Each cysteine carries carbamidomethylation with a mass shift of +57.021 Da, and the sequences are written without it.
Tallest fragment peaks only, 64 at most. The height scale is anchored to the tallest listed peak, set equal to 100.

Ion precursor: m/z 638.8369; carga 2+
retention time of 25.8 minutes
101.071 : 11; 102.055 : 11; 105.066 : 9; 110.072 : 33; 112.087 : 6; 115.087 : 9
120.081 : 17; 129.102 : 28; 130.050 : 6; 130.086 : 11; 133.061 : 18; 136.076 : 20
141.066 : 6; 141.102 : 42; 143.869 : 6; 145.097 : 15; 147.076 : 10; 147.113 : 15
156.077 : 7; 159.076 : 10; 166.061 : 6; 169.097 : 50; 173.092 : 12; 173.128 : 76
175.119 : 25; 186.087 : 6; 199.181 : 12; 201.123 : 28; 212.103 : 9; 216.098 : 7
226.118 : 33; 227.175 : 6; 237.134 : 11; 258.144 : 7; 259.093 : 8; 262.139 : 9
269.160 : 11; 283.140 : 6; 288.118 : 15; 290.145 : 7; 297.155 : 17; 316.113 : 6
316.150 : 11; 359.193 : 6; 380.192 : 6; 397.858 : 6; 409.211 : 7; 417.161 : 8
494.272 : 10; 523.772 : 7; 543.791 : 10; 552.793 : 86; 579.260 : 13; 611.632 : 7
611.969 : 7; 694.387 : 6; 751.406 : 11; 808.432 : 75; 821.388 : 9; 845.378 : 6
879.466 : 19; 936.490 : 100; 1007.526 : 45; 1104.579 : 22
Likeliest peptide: TAPAGAGGTVTFAR (prob. 99%)
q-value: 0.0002 | Residues whose order the peaks leave open: T1-A2, T9-V10, T11-A13
Ion assignments:
101.071 : 11 = unassigned; 102.055 : 11 = unassigned; 105.066 : 9 = unassigned; 110.072 : 33 = unassigned; 112.087 : 6 = imm R-NH3; 115.087 : 9 = unassigned
120.081 : 17 = imm F; 129.102 : 28 = unassigned; 130.050 : 6 = unassigned; 130.086 : 11 = unassigned; 133.061 : 18 = unassigned; 136.076 : 20 = unassigned
141.066 : 6 = internal-GT-H2O; 141.102 : 42 = internal-AP-CO; 143.869 : 6 = unassigned; 145.097 : 15 = a2; 147.076 : 10 = unassigned; 147.113 : 15 = unassigned
156.077 : 7 = unassigned; 159.076 : 10 = internal-GT; 166.061 : 6 = unassigned; 169.097 : 50 = internal-AP; 173.092 : 12 = b2; 173.128 : 76 = internal-TV-CO
175.119 : 25 = y1; 186.087 : 6 = internal-GAG; 199.181 : 12 = unassigned; 201.123 : 28 = internal-TV; 212.103 : 9 = unassigned; 216.098 : 7 = internal-GGT
226.118 : 33 = internal-PAG; 227.175 : 6 = unassigned; 237.134 : 11 = unassigned; 258.144 : 7 = internal-GTV; 259.093 : 8 = unassigned; 262.139 : 9 = unassigned
269.160 : 11 = unassigned; 283.140 : 6 = unassigned; 288.118 : 15 = unassigned; 290.145 : 7 = unassigned; 297.155 : 17 = internal-APAG; 316.113 : 6 = unassigned
316.150 : 11 = unassigned; 359.193 : 6 = internal-GTVT; 380.192 : 6 = b5-H2O; 397.858 : 6 = unassigned; 409.211 : 7 = unassigned; 417.161 : 8 = unassigned
494.272 : 10 = y4; 523.772 : 7 = unassigned; 543.791 : 10 = y12-H2O^2+; 552.793 : 86 = y12^2+; 579.260 : 13 = unassigned; 611.632 : 7 = unassigned
611.969 : 7 = unassigned; 694.387 : 6 = y6; 751.406 : 11 = y7; 808.432 : 75 = y8; 821.388 : 9 = unassigned; 845.378 : 6 = unassigned
879.466 : 19 = y9; 936.490 : 100 = y10; 1007.526 : 45 = y11; 1104.579 : 22 = y12

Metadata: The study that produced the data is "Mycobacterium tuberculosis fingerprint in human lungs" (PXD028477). The study covers Homo sapiens and Mycobacterium tuberculosis H37Rv. Sample details: material: exhaled breath condensate; extract: total protein, trypsin digest. The sample was digested using trypsin. Instrument used: Q Exactive HF-X.